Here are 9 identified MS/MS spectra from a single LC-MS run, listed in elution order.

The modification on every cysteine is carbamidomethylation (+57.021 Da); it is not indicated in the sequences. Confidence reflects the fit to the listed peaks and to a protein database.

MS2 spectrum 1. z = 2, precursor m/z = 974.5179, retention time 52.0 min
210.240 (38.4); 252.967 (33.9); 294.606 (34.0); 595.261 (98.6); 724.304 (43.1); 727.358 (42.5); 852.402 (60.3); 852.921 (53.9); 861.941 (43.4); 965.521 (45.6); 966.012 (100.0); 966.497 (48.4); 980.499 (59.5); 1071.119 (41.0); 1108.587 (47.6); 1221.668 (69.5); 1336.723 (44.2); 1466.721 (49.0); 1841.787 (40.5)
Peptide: LIQQEDIKKKEPYCR
Est. probability: 0.99
Error: -1.8 ppm | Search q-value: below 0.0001
Peak identities: 595.261 is y4, 724.304 is y5, 852.402 is y6, 980.499 is y7, 1108.587 is y8, 1221.668 is y9, 727.358 is b6, 852.921 is y13-NH3(2+), 965.521 is p-H2O(2+), 966.012 is p-NH3(2+)

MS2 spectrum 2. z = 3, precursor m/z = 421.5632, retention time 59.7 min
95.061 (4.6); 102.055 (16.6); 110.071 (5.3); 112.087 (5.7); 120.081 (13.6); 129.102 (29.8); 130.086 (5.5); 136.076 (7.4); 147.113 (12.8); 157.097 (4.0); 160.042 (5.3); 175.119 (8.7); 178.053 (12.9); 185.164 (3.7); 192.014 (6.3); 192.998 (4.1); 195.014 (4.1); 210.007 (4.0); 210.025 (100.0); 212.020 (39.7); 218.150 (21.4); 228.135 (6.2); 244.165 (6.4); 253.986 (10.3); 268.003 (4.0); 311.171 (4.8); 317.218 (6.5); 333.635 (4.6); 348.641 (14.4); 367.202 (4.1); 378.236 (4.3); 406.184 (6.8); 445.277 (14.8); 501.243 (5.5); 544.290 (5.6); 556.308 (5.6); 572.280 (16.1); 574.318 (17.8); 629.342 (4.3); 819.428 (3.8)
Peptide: EGKFGAVEGAVAK
Est. probability: 0.90
Error: +0.9 ppm | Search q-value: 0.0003 | Protein's organism: Homo sapiens
Peak identities: 147.113 is y1, 218.150 is y2, 317.218 is y3, 445.277 is y5, 574.318 is y6, 129.102 is y1-H2O, 130.086 is y1-NH3, 556.308 is y6-H2O, 501.243 is b5-H2O, 572.280 is b6-H2O, 102.055 is a1, 228.135 is int(GAV), 120.081 is Imm-F

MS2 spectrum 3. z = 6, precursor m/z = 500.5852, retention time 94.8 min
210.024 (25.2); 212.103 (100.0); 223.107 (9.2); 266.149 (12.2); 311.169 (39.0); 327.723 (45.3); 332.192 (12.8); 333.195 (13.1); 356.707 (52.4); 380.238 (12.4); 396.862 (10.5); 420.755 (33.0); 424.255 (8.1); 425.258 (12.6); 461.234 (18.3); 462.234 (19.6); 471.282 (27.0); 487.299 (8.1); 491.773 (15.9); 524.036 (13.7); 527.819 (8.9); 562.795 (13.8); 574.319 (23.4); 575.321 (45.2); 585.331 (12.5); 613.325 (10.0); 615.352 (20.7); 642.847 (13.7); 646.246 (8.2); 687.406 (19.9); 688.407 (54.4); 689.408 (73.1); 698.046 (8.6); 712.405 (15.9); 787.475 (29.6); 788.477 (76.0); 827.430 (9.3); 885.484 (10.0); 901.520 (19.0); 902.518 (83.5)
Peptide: SYHEEFNPPKEPMKDDITGEPLIRR
Est. probability: 0.90
Error: +0.7 ppm | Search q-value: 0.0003
Peak identities: 327.723 is y5(2+), 420.755 is y7(2+), 471.282 is y8(2+), 527.819 is y9(2+), 585.331 is y10(2+), 642.847 is y11(2+), 698.046 is y18(3+), 646.246 is b5, 223.107 is a2

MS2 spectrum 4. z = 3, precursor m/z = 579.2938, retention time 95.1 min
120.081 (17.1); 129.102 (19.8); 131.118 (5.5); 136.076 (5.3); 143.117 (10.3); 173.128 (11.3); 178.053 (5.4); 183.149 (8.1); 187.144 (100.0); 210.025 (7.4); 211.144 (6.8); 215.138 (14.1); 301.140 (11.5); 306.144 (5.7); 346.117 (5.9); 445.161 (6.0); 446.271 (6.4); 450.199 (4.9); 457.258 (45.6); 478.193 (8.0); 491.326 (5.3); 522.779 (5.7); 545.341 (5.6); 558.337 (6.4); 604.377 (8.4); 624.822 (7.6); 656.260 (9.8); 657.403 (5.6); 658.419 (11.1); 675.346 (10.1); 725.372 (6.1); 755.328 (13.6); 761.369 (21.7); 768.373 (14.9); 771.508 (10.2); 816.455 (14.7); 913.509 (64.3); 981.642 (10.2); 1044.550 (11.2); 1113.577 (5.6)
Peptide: TLGDTGFMPPDKITRS
Est. probability: 0.90
Error: -0.9 ppm | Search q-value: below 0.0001
Peak identities: 604.377 is y5, 816.455 is y7, 913.509 is y8, 457.258 is y8(2+), 1044.550 is y9, 522.779 is y9(2+), 624.822 is y11(2+), 675.346 is y12(2+), 761.369 is y14(2+), 215.138 is b2, 187.144 is a2, 306.144 is int(TGF), 120.081 is Imm-F

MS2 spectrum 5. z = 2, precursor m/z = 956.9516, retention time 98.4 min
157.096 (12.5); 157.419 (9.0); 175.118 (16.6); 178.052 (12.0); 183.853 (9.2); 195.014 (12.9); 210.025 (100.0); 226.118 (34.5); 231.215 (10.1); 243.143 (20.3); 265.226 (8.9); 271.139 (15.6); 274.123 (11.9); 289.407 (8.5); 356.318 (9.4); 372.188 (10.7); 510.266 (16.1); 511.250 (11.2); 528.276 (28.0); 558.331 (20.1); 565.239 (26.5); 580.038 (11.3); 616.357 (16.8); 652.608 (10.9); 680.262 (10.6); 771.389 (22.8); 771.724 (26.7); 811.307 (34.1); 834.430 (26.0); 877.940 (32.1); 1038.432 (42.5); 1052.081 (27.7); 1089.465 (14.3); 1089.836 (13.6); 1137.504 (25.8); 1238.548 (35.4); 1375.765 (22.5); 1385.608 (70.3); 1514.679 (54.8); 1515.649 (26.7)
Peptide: GVNKEFTVNIMDTCER
Est. probability: 0.99
Error: +3.5 ppm | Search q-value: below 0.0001
Peak identities: 175.118 is y1, 565.239 is y4, 680.262 is y5, 811.307 is y6, 1038.432 is y8, 1137.504 is y9, 1238.548 is y10, 1385.608 is y11, 157.096 is b2, 271.139 is b3, 528.276 is b5, 510.266 is b5-H2O, 511.250 is b5-NH3, 243.143 is a3, 372.188 is int(NKE)

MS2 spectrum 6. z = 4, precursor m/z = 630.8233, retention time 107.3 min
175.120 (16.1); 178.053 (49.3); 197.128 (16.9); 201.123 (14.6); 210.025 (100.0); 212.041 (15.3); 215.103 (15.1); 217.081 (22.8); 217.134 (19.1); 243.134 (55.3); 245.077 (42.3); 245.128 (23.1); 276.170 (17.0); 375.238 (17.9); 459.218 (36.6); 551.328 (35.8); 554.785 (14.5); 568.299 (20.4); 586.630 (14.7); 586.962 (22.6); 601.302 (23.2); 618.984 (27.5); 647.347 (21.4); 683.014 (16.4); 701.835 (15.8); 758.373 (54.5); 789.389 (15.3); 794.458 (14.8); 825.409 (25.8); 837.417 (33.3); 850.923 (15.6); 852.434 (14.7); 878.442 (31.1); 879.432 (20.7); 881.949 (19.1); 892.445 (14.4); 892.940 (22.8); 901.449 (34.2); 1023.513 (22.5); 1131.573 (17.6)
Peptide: KFVSGQKSMAASGNLGHTPFVDEL
Est. probability: 0.90
Error: +6.4 ppm | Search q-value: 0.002 | Protein's organism: Homo sapiens
Peak identities: 276.170 is b2, 375.238 is b3, 647.347 is b6, 568.299 is b11(2+), 850.923 is b17(2+), 901.449 is b18(2+), 601.302 is b18(3+), 1023.513 is b20(2+), 243.134 is y2-H2O, 892.445 is b18-H2O(2+), 892.940 is b18-NH3(2+), 459.218 is int(PFVD)

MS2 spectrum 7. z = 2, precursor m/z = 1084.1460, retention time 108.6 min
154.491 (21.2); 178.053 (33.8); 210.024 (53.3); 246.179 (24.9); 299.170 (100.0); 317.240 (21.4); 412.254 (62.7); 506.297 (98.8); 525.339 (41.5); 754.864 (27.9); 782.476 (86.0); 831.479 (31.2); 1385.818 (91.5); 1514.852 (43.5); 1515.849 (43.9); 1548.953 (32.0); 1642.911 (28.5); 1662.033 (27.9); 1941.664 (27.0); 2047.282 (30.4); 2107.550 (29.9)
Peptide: VAQILKEPKVAASVLNPYVK
Est. probability: 0.90
Error: -0.1 ppm | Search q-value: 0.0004 | Protein's organism: Homo sapiens
Peak identities: 246.179 is y2, 506.297 is y4, 1385.818 is y13, 1514.852 is y14, 299.170 is b3, 412.254 is b4, 525.339 is b5, 782.476 is b7, 1515.849 is y14+i

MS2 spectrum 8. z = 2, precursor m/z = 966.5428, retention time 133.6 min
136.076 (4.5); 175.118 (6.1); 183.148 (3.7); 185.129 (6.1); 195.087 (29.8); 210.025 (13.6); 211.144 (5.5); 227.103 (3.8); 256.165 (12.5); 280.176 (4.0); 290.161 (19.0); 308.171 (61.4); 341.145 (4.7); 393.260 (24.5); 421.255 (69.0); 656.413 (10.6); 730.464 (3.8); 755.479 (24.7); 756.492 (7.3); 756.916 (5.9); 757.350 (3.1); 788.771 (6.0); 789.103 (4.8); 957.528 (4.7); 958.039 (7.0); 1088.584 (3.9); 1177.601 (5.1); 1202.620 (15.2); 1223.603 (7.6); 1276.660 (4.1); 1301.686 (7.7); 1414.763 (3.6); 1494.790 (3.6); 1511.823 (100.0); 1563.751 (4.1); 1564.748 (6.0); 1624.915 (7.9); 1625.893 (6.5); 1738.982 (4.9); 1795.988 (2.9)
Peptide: HGLIPLVNSMDVPGILTR
Est. probability: 0.99
Error: +2.5 ppm | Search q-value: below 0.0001
Peak identities: 175.118 is y1, 656.413 is y6, 755.479 is y7, 1088.584 is y10, 1202.620 is y11, 1301.686 is y12, 1414.763 is y13, 1511.823 is y14, 1624.915 is y15, 195.087 is b2, 308.171 is b3, 421.255 is b4, 730.464 is b7, 1177.601 is b11, 1276.660 is b12, 1494.790 is y14-NH3, 290.161 is b3-H2O, 280.176 is a3, 393.260 is a4, 957.528 is p-H2O(2+), 958.039 is p-NH3(2+), 183.148 is int(IP-CO), 211.144 is int(IP)

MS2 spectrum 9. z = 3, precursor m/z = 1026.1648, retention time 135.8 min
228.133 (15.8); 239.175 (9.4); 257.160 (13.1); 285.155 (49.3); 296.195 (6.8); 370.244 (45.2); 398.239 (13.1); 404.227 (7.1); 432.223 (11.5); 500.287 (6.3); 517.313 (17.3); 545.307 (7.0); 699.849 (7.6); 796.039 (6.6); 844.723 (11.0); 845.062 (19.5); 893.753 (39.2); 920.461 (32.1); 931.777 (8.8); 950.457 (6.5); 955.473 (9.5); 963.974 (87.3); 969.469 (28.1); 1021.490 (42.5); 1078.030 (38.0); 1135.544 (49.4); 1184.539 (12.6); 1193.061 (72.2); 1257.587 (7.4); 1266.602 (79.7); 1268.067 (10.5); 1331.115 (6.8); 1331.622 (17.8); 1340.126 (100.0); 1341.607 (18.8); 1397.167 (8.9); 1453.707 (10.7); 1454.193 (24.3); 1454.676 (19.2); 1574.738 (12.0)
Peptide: GIGGIFFDDLDSPSKEEVFRFVQSCAR
Est. probability: 0.90
Error: -1.1 ppm | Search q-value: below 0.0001 | Protein's organism: Homo sapiens
Peak identities: 699.849 is y11(2+), 920.461 is y15(2+), 963.974 is y16(2+), 1021.490 is y17(2+), 1078.030 is y18(2+), 1135.544 is y19(2+), 1193.061 is y20(2+), 1266.602 is y21(2+), 1340.126 is y22(2+), 950.457 is y24(3+), 228.133 is b3, 285.155 is b4, 398.239 is b5, 545.307 is b6, 1184.539 is y20-NH3(2+), 1257.587 is y21-H2O(2+), 1331.115 is y22-H2O(2+), 1331.622 is y22-NH3(2+), 257.160 is a4, 370.244 is a5, 517.313 is a6

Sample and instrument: Species in the dataset: Homo sapiens and Mus musculus. Peptides were generated by digestion with trypsin. Source instrument: Q Exactive.